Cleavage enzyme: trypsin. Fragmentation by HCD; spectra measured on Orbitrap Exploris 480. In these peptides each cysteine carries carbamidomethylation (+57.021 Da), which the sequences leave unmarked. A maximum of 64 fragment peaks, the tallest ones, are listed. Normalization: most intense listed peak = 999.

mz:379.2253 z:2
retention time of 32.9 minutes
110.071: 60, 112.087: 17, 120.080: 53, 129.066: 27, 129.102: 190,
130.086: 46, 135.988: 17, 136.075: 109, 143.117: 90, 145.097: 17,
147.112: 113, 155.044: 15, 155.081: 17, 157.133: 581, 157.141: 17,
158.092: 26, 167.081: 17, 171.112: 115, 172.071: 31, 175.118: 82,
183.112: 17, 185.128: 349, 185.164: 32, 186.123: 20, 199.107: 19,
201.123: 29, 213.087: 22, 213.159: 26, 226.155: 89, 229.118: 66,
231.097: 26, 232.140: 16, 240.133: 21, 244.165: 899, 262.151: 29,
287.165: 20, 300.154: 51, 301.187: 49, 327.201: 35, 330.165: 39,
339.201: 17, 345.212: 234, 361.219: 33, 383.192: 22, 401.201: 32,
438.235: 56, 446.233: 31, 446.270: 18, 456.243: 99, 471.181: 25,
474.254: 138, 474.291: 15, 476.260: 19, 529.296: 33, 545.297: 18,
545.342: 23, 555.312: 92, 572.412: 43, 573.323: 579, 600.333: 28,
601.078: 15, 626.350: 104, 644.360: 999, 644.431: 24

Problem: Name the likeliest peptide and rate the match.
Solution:
1. IAVETPK	0.99

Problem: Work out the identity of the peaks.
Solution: 644.360 -> y6; 244.165 -> y2; 157.133 -> a2; 573.323 -> y5; 185.128 -> b2; 345.212 -> y3; 129.102 -> y1-H2O; 474.254 -> y4; 171.112 -> int(AV); 147.112 -> y1; 626.350 -> y6-H2O; 456.243 -> y4-H2O; 555.312 -> y5-H2O; 143.117 -> int(AV-CO); 226.155 -> y2-H2O; 229.118 -> y4-NH3^2; 300.154 -> int(AVE); 130.086 -> y1-NH3; 330.165 -> int(VET); 327.201 -> y3-H2O; 401.201 -> int(AVET); 231.097 -> int(ET); 213.087 -> int(ET-H2O); 287.165 -> y5^2; 199.107 -> int(TP)

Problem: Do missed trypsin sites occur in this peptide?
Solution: No site was missed.